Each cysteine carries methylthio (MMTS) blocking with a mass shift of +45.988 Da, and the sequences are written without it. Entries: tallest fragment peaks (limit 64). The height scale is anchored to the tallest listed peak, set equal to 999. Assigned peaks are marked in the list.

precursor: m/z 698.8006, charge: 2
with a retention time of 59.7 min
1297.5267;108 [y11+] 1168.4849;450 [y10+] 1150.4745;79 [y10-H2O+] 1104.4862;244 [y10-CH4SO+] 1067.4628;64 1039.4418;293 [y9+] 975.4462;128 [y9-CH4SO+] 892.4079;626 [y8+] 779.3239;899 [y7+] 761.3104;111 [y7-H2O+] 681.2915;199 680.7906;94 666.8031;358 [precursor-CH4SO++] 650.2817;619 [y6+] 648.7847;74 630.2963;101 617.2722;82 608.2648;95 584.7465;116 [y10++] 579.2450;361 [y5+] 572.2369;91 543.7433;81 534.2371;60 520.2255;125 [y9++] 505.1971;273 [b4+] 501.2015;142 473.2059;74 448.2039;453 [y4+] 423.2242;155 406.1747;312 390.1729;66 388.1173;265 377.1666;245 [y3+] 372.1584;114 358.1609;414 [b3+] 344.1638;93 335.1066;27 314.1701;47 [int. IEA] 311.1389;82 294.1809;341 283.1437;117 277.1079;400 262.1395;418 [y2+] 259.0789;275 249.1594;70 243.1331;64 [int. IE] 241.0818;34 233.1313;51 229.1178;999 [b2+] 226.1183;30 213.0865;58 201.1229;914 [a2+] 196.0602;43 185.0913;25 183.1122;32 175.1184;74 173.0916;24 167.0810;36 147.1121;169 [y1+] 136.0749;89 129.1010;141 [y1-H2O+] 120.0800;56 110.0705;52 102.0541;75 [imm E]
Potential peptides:
* VEEM[Oxidation]IEAMADDK - almost certain
Formula: C56H93N13O24S2
Calculated monoisotopic mass: 1395.5898 Da
Intensity explained: 68%
Bonds covered: 11 of 11
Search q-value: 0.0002
Species: Heligmosomoides polygyrus

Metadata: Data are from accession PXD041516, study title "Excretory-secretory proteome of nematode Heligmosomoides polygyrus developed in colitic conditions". The sample is from Heligmosomoides polygyrus bakeri. Experimental condition: material: excretory-secretory products; time: L4 stage (6 days post infection). The digesting enzyme was trypsin. For these measurements the instrument was LTQ Orbitrap Elite.